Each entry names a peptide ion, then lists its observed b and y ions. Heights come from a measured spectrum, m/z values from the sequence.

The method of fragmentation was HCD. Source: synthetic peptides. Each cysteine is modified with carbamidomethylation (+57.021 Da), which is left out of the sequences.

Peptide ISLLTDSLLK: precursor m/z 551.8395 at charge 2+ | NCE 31
147.113 142 y1
201.123 624 b2
260.197 93 y2
314.207 190 b3
460.313 209 y4
575.340 149 y5
643.366 55 b6
676.388 999 y6
789.472 933 y7
902.556 689 y8
989.588 999 y9

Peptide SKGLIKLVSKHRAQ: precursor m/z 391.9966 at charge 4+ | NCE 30
147.076 189 y1
216.134 455 b2
218.114 63 y2
256.140 535 y4^2
273.156 76 b3
313.523 39 y8^3
320.188 125 y5^2
356.221 73 y9^3
363.704 496 y6^2
370.755 38 b7^2
374.215 409 y3
386.240 361 b4
393.916 97 y10^3
413.238 723 y7^2
431.610 59 y11^3
449.958 20 b12^3
450.617 687 y12^3
469.780 999 y8^2
493.316 108 y13^3
499.324 153 b5
511.274 997 y4
527.853 21 b10^2
533.828 705 y9^2
590.370 240 y10^2
627.419 56 b6
639.369 127 y5
646.912 20 y11^2
675.422 134 y12^2
726.401 536 y6
740.503 28 b7
825.469 190 y7
839.571 27 b8
938.553 84 y8

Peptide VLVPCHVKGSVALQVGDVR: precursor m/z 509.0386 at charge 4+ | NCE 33
175.119 123 y1
213.160 780 b2
273.156 25 y5^2
274.187 999 y2
312.228 114 b3
389.214 46 y3
446.236 523 y4
545.304 650 y5
624.350 64 b12^2
673.363 306 y6
706.370 29 b6
744.921 34 b14^2
786.447 65 y7
857.484 32 y8
861.459 24 y16^2

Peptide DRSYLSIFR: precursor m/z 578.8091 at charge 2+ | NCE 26
175.119 98 y1
272.135 41 b2
322.187 16 y2
359.167 12 b3
521.296 999 y8^2
522.303 62 y4
722.347 17 b6
798.451 21 y6
835.431 90 b7
885.483 130 y7
982.499 109 b8

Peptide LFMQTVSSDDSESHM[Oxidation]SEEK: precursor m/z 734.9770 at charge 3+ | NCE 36
147.113 308 y1
261.160 999 b2
276.155 268 y2
492.230 282 y4
540.219 64 y9^2
597.733 59 y10^2
639.265 208 y5
655.246 76 y11^2
698.762 149 y12^2
742.278 321 y13^2
776.324 232 y6
791.812 66 y14^2
842.336 70 y15^2
863.356 304 y7
992.399 145 y8
1079.431 172 y9
1194.458 104 y10
1309.485 153 y11
1396.517 133 y12
1483.549 245 y13

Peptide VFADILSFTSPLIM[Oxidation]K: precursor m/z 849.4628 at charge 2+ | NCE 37
147.113 105 y1
247.144 999 b2
294.148 569 y2
318.181 224 b3
407.232 254 y3
433.208 559 b4
546.292 143 b5
617.369 579 y5
704.401 89 y6
805.449 124 y7
952.517 94 y8
1039.549 140 y9
1152.633 85 y10

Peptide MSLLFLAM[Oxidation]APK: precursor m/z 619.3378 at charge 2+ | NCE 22
147.113 13 y1
219.080 128 b2
244.166 113 y2
315.203 120 y3
332.164 377 b3
397.217 23 y7^2
445.248 259 b4
453.760 29 y8^2
462.238 110 y4
510.302 157 y9^2
533.275 349 y5
553.818 36 y10^2
592.316 126 b5
646.359 456 y6
705.400 73 b6
776.438 41 b7
793.428 999 y7
906.512 380 y8
923.473 51 b8
994.510 48 b9
1019.596 136 y9
1091.563 6 b10
1106.628 105 y10

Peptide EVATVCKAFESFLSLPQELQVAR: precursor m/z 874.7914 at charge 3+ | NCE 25
175.119 51 y1
229.118 43 b2
246.156 25 y2
300.155 24 b3
345.224 30 y3
470.764 354 y8^2
473.283 47 y4
500.271 26 b5
503.755 30 b9^2
527.306 49 y9^2
568.276 15 b10^2
586.367 29 y5
611.792 52 b11^2
685.326 59 b12^2
715.410 37 y6
741.869 56 b13^2
785.385 45 b14^2
788.397 19 b7
843.468 51 y7
859.434 22 b8
940.521 999 y8
1006.503 193 b9
1053.605 55 y9
1062.051 20 y18^2
1135.545 24 b10
1140.637 162 y10
1162.109 39 y20^2
1222.577 32 b11
1369.646 27 b12
1482.730 21 b13
1682.846 21 b15